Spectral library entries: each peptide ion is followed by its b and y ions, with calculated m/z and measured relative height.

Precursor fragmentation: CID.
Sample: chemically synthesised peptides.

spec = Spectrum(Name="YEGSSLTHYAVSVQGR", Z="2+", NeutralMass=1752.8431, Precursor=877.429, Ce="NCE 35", mz=np.array([293.11, 350.13, 360.20, 437.17, 438.20, 440.24, 459.27, 508.77, 524.20, 546.30, 555.25, 559.29, 615.83, 637.28, 645.37, 648.30, 659.35, 702.87, 716.40, 731.38, 738.33, 790.37, 795.90, 879.47, 1016.53, 1038.45, 1109.49, 1117.57, 1208.56, 1230.66, 1295.59, 1317.69, 1394.66, 1404.72, 1461.74, 1522.72, 1579.74, 1590.79]), intensity=np.array([0.04, 0.04, 0.16, 0.02, 0.06, 0.01, 0.08, 0.06, 0.02, 0.47, 0.02, 0.06, 0.05, 0.04, 0.51, 0.02, 0.12, 0.22, 0.71, 0.84, 0.05, 0.05, 0.08, 0.05, 1.00, 0.37, 0.33, 0.88, 0.41, 0.24, 0.06, 0.11, 0.17, 0.02, 0.09, 0.08, 0.08, 0.01]), annotation=["b(2)+", "b(3)+", "y(3)+", "b(4)+", "b(8)++", "y(8)++", "y(4)+", "y(9)++", "b(5)+", "y(5)+", "b(10)++", "y(10)++", "y(11)++", "b(6)+", "y(6)+", "b(12)++", "y(12)++", "y(13)++", "y(7)+", "y(14)++", "b(7)+", "b(15)++", "y(15)++", "y(8)+", "y(9)+", "b(9)+", "b(10)+", "y(10)+", "b(11)+", "y(11)+", "b(12)+", "y(12)+", "b(13)+", "y(13)+", "y(14)+", "b(14)+", "b(15)+", "y(15)+"])

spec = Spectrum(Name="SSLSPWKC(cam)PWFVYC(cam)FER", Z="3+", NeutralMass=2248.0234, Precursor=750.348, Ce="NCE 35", mz=np.array([288.16, 304.16, 306.13, 375.19, 387.67, 437.20, 451.23, 472.24, 473.73, 510.73, 522.25, 611.26, 615.29, 652.30, 658.32, 688.83, 732.32, 738.36, 774.32, 786.41, 796.36, 819.89, 873.39, 889.40, 899.91, 937.93, 946.45, 981.44, 1020.46, 1037.96, 1037.99, 1043.50, 1081.50, 1206.54, 1229.58, 1376.65, 1463.62, 1475.71]), intensity=np.array([0.04, 0.03, 0.01, 0.14, 0.04, 0.11, 0.13, 0.02, 0.01, 0.09, 0.14, 0.36, 0.23, 0.21, 0.11, 0.35, 0.90, 0.55, 1.00, 0.07, 0.06, 0.20, 0.46, 0.06, 0.09, 0.98, 0.21, 0.32, 0.27, 0.19, 0.19, 0.09, 0.02, 0.05, 0.07, 0.03, 0.01, 0.03]), annotation=["b(3)+", "y(2)+", "y(4)++", "b(4)+", "y(5)++", "y(6)++", "y(3)+", "b(5)+", "b(8)++", "y(7)++", "b(9)++", "y(4)+", "b(10)++", "y(9)++", "b(6)+", "b(11)++", "y(10)++", "b(12)++", "y(5)+", "b(7)+", "y(11)++", "b(13)++", "y(6)+", "y(12)++", "b(14)++", "y(13)++", "b(8)+", "y(14)++", "y(7)+", "b(16)++", "y(15)++", "b(9)+", "y(16)++", "y(8)+", "b(10)+", "b(11)+", "y(10)+", "b(12)+"])

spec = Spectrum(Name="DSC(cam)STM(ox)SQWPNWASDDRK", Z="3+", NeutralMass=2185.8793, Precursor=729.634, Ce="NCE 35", mz=np.array([267.14, 303.21, 346.17, 363.10, 418.24, 439.21, 450.13, 496.23, 533.27, 544.76, 551.18, 620.30, 637.80, 691.34, 698.21, 701.83, 745.34, 785.24, 818.86, 877.42, 913.30, 991.46, 992.92, 1020.89, 1036.43, 1088.51, 1099.38, 1196.43, 1310.48, 1496.56, 1567.59, 1654.63]), intensity=np.array([0.01, 0.03, 0.03, 0.04, 0.03, 0.04, 0.02, 0.04, 0.04, 0.64, 0.03, 0.10, 0.50, 0.18, 0.14, 0.16, 0.17, 0.03, 0.32, 0.06, 1.00, 0.03, 0.41, 0.03, 0.01, 0.03, 0.10, 0.01, 0.01, 0.01, 0.01, 0.01]), annotation=["y(4)++", "y(2)+", "y(6)++", "b(3)+", "y(3)+", "y(7)++", "b(4)+", "y(8)++", "y(4)+", "y(9)++", "b(5)+", "y(5)+", "y(10)++", "y(6)+", "b(6)+", "y(11)++", "y(12)++", "b(7)+", "y(13)++", "y(7)+", "b(8)+", "y(8)+", "y(16)++", "b(17)++", "y(17)++", "y(9)+", "b(9)+", "b(10)+", "b(11)+", "b(12)+", "b(13)+", "b(14)+"])

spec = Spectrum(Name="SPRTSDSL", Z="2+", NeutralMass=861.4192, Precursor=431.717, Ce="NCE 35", mz=np.array([132.10, 185.09, 219.13, 265.14, 322.65, 334.16, 339.67, 341.19, 366.17, 388.20, 421.19, 442.24, 522.24, 529.27, 644.30, 678.34, 731.33, 775.39]), intensity=np.array([0.17, 0.04, 0.33, 0.01, 0.08, 0.06, 0.02, 0.16, 0.33, 0.08, 0.02, 0.06, 0.10, 0.16, 0.62, 0.07, 1.00, 0.01]), annotation=["y(1)+", "b(2)+", "y(2)+", "b(5)++", "b(6)++", "y(3)+", "y(6)++", "b(3)+", "b(7)++", "y(7)++", "y(4)+", "b(4)+", "y(5)+", "b(5)+", "b(6)+", "y(6)+", "b(7)+", "y(7)+"])

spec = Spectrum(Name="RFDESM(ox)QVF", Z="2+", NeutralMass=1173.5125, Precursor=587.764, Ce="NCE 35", mz=np.array([166.09, 265.15, 304.18, 318.14, 391.66, 393.21, 419.20, 455.69, 505.22, 540.25, 548.25, 627.28, 635.28, 756.32, 782.31, 871.35, 910.37, 1009.44, 1018.42]), intensity=np.array([0.01, 0.02, 0.01, 0.01, 0.01, 0.01, 0.01, 0.11, 1.00, 0.01, 0.02, 0.01, 0.01, 0.01, 0.02, 0.01, 0.09, 0.11, 0.01]), annotation=["y(1)+", "y(2)+", "b(2)+", "b(5)++", "b(6)++", "y(3)+", "b(3)+", "b(7)++", "b(8)++", "y(4)+", "b(4)+", "y(5)+", "b(5)+", "y(6)+", "b(6)+", "y(7)+", "b(7)+", "b(8)+", "y(8)+"])

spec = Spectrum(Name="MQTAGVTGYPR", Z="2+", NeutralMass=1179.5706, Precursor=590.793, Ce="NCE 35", mz=np.array([175.12, 260.11, 272.17, 361.15, 375.20, 410.72, 432.19, 435.24, 461.24, 489.21, 492.26, 525.27, 593.30, 689.33, 692.37, 746.35, 749.39, 820.43, 909.41, 921.48, 1006.47, 1049.54]), intensity=np.array([0.01, 0.32, 0.23, 0.13, 0.01, 0.01, 0.09, 0.10, 0.04, 0.03, 0.25, 0.08, 0.01, 0.09, 0.11, 0.05, 0.48, 0.33, 0.16, 1.00, 0.01, 0.03]), annotation=["y(1)+", "b(2)+", "y(2)+", "b(3)+", "y(7)++", "y(8)++", "b(4)+", "y(3)+", "y(9)++", "b(5)+", "y(4)+", "y(10)++", "y(5)+", "b(7)+", "y(6)+", "b(8)+", "y(7)+", "y(8)+", "b(9)+", "y(9)+", "b(10)+", "y(10)+"])

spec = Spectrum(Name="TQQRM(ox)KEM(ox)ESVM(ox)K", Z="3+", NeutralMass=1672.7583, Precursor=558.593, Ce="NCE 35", mz=np.array([230.11, 294.15, 358.17, 393.22, 395.21, 459.73, 480.25, 507.24, 514.27, 580.75, 597.77, 609.29, 658.80, 661.31, 690.82, 722.83, 756.33, 764.33, 789.40, 885.37, 918.45]), intensity=np.array([0.26, 0.17, 0.04, 0.05, 0.17, 0.42, 0.26, 0.10, 0.17, 0.08, 0.10, 0.28, 0.29, 0.07, 1.00, 0.59, 0.33, 0.53, 0.18, 0.09, 0.01]), annotation=["b(2)+", "y(2)+", "b(3)+", "y(3)+", "b(6)++", "b(7)++", "y(4)+", "y(8)++", "b(4)+", "y(9)++", "b(9)++", "y(5)+", "y(10)++", "b(5)+", "b(11)++", "y(11)++", "y(6)+", "b(12)++", "b(6)+", "y(7)+", "b(7)+"])

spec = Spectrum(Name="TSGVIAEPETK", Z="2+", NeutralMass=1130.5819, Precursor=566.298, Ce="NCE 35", mz=np.array([189.09, 246.11, 248.16, 302.15, 337.67, 345.18, 377.20, 394.21, 443.75, 458.26, 472.26, 474.26, 515.77, 529.30, 603.30, 658.34, 674.34, 755.39, 787.42, 884.44, 886.49, 943.51, 985.48, 1030.54]), intensity=np.array([0.04, 0.07, 0.03, 0.01, 0.01, 0.31, 0.01, 0.02, 0.01, 0.29, 0.02, 0.30, 0.01, 0.11, 0.27, 0.13, 0.76, 0.01, 1.00, 0.03, 0.04, 0.19, 0.03, 0.01]), annotation=["b(2)+", "b(3)+", "y(2)+", "y(5)++", "y(6)++", "b(4)+", "y(3)+", "y(7)++", "y(8)++", "b(5)+", "y(9)++", "y(4)+", "y(10)++", "b(6)+", "y(5)+", "b(7)+", "y(6)+", "b(8)+", "y(7)+", "b(9)+", "y(8)+", "y(9)+", "b(10)+", "y(10)+"])

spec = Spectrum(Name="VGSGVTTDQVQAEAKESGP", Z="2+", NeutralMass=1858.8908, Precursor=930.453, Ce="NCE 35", mz=np.array([260.12, 301.15, 389.17, 400.22, 501.27, 508.26, 517.26, 572.29, 588.30, 602.31, 680.32, 717.34, 730.85, 736.37, 780.38, 788.38, 800.89, 808.89, 844.41, 845.40, 852.41, 872.92, 880.92, 916.44, 944.47, 1015.51, 1072.53, 1143.56, 1258.59, 1272.61, 1343.64, 1359.64, 1460.69, 1471.74, 1559.75, 1600.78, 1616.78, 1687.81, 1703.81, 1744.83]), intensity=np.array([0.01, 0.05, 0.06, 0.20, 0.09, 0.01, 0.52, 0.07, 0.76, 0.11, 0.02, 0.87, 0.05, 0.04, 0.05, 1.00, 0.70, 0.29, 0.71, 0.35, 0.11, 0.89, 0.07, 0.42, 0.31, 0.46, 0.52, 0.75, 0.43, 0.49, 0.46, 0.44, 0.72, 0.21, 0.03, 0.12, 0.02, 0.04, 0.01, 0.03]), annotation=["y(3)+", "b(4)+", "y(4)+", "b(5)+", "b(6)+", "y(10)++", "y(5)+", "y(11)++", "y(6)+", "b(7)+", "y(13)++", "y(7)+", "y(14)++", "b(15)++", "y(15)++", "y(8)+", "b(16)++", "y(16)++", "b(17)++", "b(9)+", "y(17)++", "b(18)++", "y(18)++", "y(9)+", "b(10)+", "y(10)+", "b(11)+", "y(11)+", "y(12)+", "b(13)+", "b(14)+", "y(13)+", "y(14)+", "b(15)+", "y(15)+", "b(16)+", "y(16)+", "b(17)+", "y(17)+", "b(18)+"])

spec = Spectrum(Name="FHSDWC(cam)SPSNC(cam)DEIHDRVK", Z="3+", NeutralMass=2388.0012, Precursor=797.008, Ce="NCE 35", mz=np.array([244.10, 246.18, 259.16, 285.13, 327.69, 337.14, 372.17, 384.23, 402.28, 417.16, 448.75, 487.19, 506.26, 509.20, 517.31, 586.28, 609.74, 643.30, 654.37, 673.27, 735.34, 747.26, 767.45, 778.86, 833.30, 858.88, 868.33, 896.49, 920.34, 936.86, 951.91, 994.37, 1009.43, 1011.52, 1017.39, 1052.94, 1104.42, 1121.47, 1121.96, 1218.46, 1285.60, 1372.63, 1378.49, 1469.68, 1493.52, 1556.71, 1735.65]), intensity=np.array([0.01, 0.01, 0.01, 0.23, 0.02, 0.02, 0.03, 0.02, 0.06, 0.01, 0.03, 0.04, 0.02, 0.02, 0.03, 0.01, 0.01, 0.03, 0.05, 0.05, 0.09, 0.02, 0.04, 0.07, 0.04, 0.12, 0.02, 0.02, 0.02, 0.02, 0.26, 0.06, 0.25, 0.04, 0.02, 1.00, 0.01, 0.01, 0.01, 0.01, 0.01, 0.01, 0.01, 0.01, 0.01, 0.01, 0.01]), annotation=["b(4)++", "y(2)+", "y(4)++", "b(2)+", "y(5)++", "b(5)++", "b(3)+", "y(6)++", "y(3)+", "b(6)++", "y(7)++", "b(4)+", "y(8)++", "b(8)++", "y(4)+", "y(9)++", "b(10)++", "y(10)++", "y(5)+", "b(5)+", "y(12)++", "b(12)++", "y(6)+", "y(13)++", "b(6)+", "y(14)++", "b(14)++", "y(7)+", "b(7)+", "b(15)++", "y(15)++", "b(16)++", "y(16)++", "y(8)+", "b(8)+", "y(17)++", "b(9)+", "y(18)++", "b(18)++", "b(10)+", "y(10)+", "y(11)+", "b(11)+", "y(12)+", "b(12)+", "y(13)+", "b(14)+"])

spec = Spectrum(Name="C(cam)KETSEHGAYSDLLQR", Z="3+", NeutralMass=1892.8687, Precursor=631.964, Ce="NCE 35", mz=np.array([208.63, 209.59, 260.12, 265.18, 289.13, 303.18, 322.69, 366.21, 368.15, 416.26, 418.18, 436.68, 447.74, 465.19, 483.26, 500.71, 511.77, 519.22, 529.35, 580.30, 582.24, 606.26, 644.37, 683.27, 688.33, 731.40, 735.30, 738.86, 739.81, 796.36, 803.38, 860.39, 867.43, 872.36, 894.47, 929.38, 965.51, 1000.42, 1022.53, 1159.59, 1163.48, 1365.54, 1375.66, 1476.71]), intensity=np.array([0.01, 0.01, 0.01, 0.01, 0.08, 0.07, 0.01, 0.01, 0.01, 0.14, 0.11, 0.42, 0.05, 0.37, 0.08, 0.72, 0.05, 0.03, 0.48, 0.38, 0.46, 0.05, 0.22, 0.44, 0.13, 0.64, 0.17, 0.45, 0.23, 0.10, 1.00, 0.09, 0.08, 0.08, 0.68, 0.01, 0.22, 0.03, 0.67, 0.02, 0.01, 0.01, 0.01, 0.01]), annotation=["y(3)++", "b(3)++", "b(4)++", "y(4)++", "b(2)+", "y(2)+", "y(5)++", "y(6)++", "b(6)++", "y(3)+", "b(3)+", "b(7)++", "y(7)++", "b(8)++", "y(8)++", "b(9)++", "y(9)++", "b(4)+", "y(4)+", "y(10)++", "b(10)++", "b(5)+", "y(5)+", "b(12)++", "y(12)++", "y(6)+", "b(6)+", "y(13)++", "b(13)++", "b(14)++", "y(14)++", "b(15)++", "y(15)++", "b(7)+", "y(7)+", "b(8)+", "y(8)+", "b(9)+", "y(9)+", "y(10)+", "b(10)+", "b(12)+", "y(12)+", "y(13)+"])

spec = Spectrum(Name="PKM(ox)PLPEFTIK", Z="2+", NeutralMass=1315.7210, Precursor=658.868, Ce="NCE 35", mz=np.array([226.15, 260.20, 292.17, 319.18, 361.24, 373.19, 405.21, 424.25, 470.24, 472.78, 478.75, 508.31, 529.27, 546.29, 583.33, 585.82, 610.34, 637.36, 680.38, 734.41, 809.42, 847.49, 944.55, 956.49, 1057.54, 1091.58, 1170.62, 1219.68]), intensity=np.array([0.16, 0.03, 0.02, 0.01, 0.02, 0.24, 0.04, 0.02, 0.02, 0.03, 0.01, 0.07, 0.06, 0.19, 0.12, 0.08, 0.10, 0.15, 0.01, 0.19, 0.05, 0.04, 1.00, 0.02, 0.04, 0.41, 0.07, 0.01]), annotation=["b(2)+", "y(2)+", "b(5)++", "y(5)++", "y(3)+", "b(3)+", "b(7)++", "y(7)++", "b(4)+", "y(8)++", "b(8)++", "y(4)+", "b(9)++", "y(9)++", "b(5)+", "b(10)++", "y(10)++", "y(5)+", "b(6)+", "y(6)+", "b(7)+", "y(7)+", "y(8)+", "b(8)+", "b(9)+", "y(9)+", "b(10)+", "y(10)+"])

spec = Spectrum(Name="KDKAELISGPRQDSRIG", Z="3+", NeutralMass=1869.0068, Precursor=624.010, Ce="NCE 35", mz=np.array([189.12, 222.13, 244.13, 274.15, 338.17, 343.20, 345.22, 372.22, 416.23, 432.26, 443.26, 443.26, 464.75, 493.26, 520.29, 536.78, 547.28, 572.30, 593.32, 598.34, 649.86, 662.37, 675.34, 685.39, 714.38, 719.89, 749.90, 763.40, 798.47, 813.95, 831.44, 841.45, 871.46, 885.50, 928.50, 942.53, 985.52, 1039.58, 1072.55, 1185.63, 1195.68, 1298.72, 1427.76]), intensity=np.array([0.01, 0.01, 0.06, 0.01, 0.01, 0.01, 0.01, 0.04, 0.01, 0.63, 0.03, 0.03, 0.02, 0.06, 0.02, 0.14, 0.02, 0.09, 0.22, 0.11, 0.22, 0.02, 0.02, 0.03, 0.36, 0.66, 0.70, 0.02, 0.04, 0.71, 0.02, 0.03, 1.00, 0.02, 0.01, 0.02, 0.01, 0.01, 0.01, 0.01, 0.03, 0.01, 0.01]), annotation=["y(2)+", "b(4)++", "b(2)+", "y(5)++", "y(6)++", "b(6)++", "y(3)+", "b(3)+", "y(7)++", "y(4)+", "b(8)++", "b(4)+", "y(8)++", "y(9)++", "b(10)++", "y(10)++", "y(5)+", "b(5)+", "y(11)++", "b(11)++", "y(12)++", "b(12)++", "y(6)+", "b(6)+", "y(13)++", "b(13)++", "y(14)++", "b(14)++", "b(7)+", "y(15)++", "y(7)+", "b(15)++", "y(16)++", "b(8)+", "y(8)+", "b(9)+", "y(9)+", "b(10)+", "y(10)+", "y(11)+", "b(11)+", "y(12)+", "y(13)+"])